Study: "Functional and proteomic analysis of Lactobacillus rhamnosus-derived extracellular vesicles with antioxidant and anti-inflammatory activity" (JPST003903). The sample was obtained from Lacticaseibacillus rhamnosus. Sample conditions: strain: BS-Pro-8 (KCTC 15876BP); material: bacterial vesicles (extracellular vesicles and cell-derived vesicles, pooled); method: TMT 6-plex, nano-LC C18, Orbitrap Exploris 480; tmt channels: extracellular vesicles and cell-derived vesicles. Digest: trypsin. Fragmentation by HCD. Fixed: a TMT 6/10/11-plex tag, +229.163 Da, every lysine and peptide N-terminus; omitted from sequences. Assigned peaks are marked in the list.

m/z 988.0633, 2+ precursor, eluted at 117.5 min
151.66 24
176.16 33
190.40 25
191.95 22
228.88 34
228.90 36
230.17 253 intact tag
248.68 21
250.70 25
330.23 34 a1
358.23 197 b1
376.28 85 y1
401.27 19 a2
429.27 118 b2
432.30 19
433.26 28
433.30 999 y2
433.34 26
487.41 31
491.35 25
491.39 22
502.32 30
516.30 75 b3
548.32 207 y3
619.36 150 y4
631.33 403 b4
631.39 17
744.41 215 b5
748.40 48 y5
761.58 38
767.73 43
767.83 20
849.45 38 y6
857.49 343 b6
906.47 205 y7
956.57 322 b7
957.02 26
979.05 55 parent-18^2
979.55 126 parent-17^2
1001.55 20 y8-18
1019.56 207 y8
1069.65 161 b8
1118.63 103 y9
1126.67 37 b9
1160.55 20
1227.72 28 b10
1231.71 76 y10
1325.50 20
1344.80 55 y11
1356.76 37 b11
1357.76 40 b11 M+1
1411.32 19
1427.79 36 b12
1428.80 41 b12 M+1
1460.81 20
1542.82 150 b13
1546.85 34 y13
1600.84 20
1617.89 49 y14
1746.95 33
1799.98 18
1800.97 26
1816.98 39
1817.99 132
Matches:
- QASDILVLGTEAN[+0.9840]GK (99%)
PTMs: deamidation on N13
Monoisotopic mass: 1974.1039 Da
Precursor error: +4.1 ppm
Stretches of unproven order: none